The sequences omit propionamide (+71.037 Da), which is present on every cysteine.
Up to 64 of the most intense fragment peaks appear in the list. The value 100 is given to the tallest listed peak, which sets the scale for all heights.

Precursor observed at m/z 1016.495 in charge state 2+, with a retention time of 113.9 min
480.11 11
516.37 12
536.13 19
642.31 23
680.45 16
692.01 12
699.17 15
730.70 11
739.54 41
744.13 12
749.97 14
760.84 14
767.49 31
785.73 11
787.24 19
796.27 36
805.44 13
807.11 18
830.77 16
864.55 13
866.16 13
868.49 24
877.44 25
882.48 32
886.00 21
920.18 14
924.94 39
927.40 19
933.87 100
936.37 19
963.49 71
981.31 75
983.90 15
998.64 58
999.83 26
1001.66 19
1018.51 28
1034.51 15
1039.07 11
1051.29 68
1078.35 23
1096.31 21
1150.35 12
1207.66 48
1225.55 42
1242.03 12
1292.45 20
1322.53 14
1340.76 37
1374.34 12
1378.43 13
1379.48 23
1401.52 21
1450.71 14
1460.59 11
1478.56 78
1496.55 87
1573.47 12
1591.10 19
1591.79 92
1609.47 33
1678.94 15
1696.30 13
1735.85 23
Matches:
1. EPAAERIDVDEN[Deamidated]GVISGLF - 98%
Mods: deamidation on N12
Explained intensity: 51%
Backbone bonds with an ion: 11 of 18
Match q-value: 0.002
Taxon: Eubacterium maltosivorans
Observed mass: 2030.975 Da
Residues the ladder does not order: E1-R6, G13-V14, S16-G17
Peak identities: 480.11 (b5-H2O), 536.13 (y5), 767.49 (b7), 805.44 (b15²⁺), 807.11 (y8), 877.44 (b17²⁺), 882.48 (b8), 933.87 (b18²⁺), 936.37 (y9), 963.49 (b9-H2O), 981.31 (b9), 1051.29 (y10), 1078.35 (b10-H2O), 1096.31 (b10), 1150.35 (y11), 1225.55 (b11), 1322.53 (b12-H2O), 1340.76 (b12), 1378.43 (y13), 1379.48 (b13-H2O), 1478.56 (b14-H2O), 1496.55 (b14), 1609.47 (b15), 1735.85 (b17-H2O)

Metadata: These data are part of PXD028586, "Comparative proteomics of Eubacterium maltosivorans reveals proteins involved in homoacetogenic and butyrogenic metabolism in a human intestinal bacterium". The sample was obtained from Eubacterium maltosivorans. Cells harvested at late exponential phase; in-stage-tip preparation with DTT reduction, acrylamide alkylation, on-tip trypsin digestion on C18 membranes; nanoLC-MS/MS on an LTQ-Orbitrap XL. Recorded for this sample: material: cells; time: late exponential phase. For digestion, trypsin was used. Frag. method: CID. Expect fragment mass errors of up to 0.5 m/z.